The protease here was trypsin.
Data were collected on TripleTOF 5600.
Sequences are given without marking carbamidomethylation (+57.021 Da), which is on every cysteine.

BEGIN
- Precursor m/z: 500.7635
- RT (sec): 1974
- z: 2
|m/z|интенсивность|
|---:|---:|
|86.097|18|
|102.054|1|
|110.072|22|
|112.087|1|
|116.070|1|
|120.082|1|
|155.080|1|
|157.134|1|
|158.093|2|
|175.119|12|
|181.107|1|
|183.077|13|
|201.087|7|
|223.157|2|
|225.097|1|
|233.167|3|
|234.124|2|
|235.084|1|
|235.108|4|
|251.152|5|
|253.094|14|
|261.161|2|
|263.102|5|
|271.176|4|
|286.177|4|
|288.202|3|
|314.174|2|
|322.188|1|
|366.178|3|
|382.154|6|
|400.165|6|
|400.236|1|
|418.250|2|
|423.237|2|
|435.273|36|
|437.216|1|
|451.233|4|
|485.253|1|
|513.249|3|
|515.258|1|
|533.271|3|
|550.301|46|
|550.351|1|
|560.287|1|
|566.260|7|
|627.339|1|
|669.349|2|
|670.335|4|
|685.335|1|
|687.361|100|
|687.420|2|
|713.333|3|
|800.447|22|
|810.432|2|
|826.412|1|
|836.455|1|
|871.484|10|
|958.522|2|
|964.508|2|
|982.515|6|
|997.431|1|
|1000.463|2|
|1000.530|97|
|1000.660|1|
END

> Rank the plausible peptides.
[+42.0106]-SALHDFLR
Match probability: 99%
Close rivals: none found

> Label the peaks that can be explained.
y(5)+ at 687.361, parent+ at 1000.530, y(4)+ at 550.301, y(3)+ at 435.273, imm. H at 110.072, y(6)+ at 800.447, imm. L/I at 86.097, int(HD) at 253.094, b(2)-H2O+ at 183.077, y(1)+ at 175.119, y(7)+ at 871.484, b(2)+ at 201.087, b(5)+ at 566.260, int(HDF) at 400.165, int(DF) at 263.102, int(LH) at 251.152, b(4)+ at 451.233, int(DF-CO) at 235.108, y(2)-NH3+ at 271.176, a(3)+ at 286.177, y(5)-NH3+ at 670.335, y(2)+ at 288.202, int(LHDF) at 513.249, b(6)+ at 713.333, int(FL-CO) at 233.167, y(4)-NH3+ at 533.271, int(LHD) at 366.178, int(LH-CO) at 223.157, b(3)+ at 314.174, y(1)-NH3+ at 158.093, y(5)-H2O+ at 669.349, y(3)-NH3+ at 418.250, int(FL) at 261.161, a(4)+ at 423.237, imm. F at 120.082, int(ALH) at 322.188, int(ALHD) at 437.216, b(7)+ at 826.412, a(6)+ at 685.335, a(1)+ at 102.054, int(HD-CO) at 225.097, imm. R-NH3 at 112.087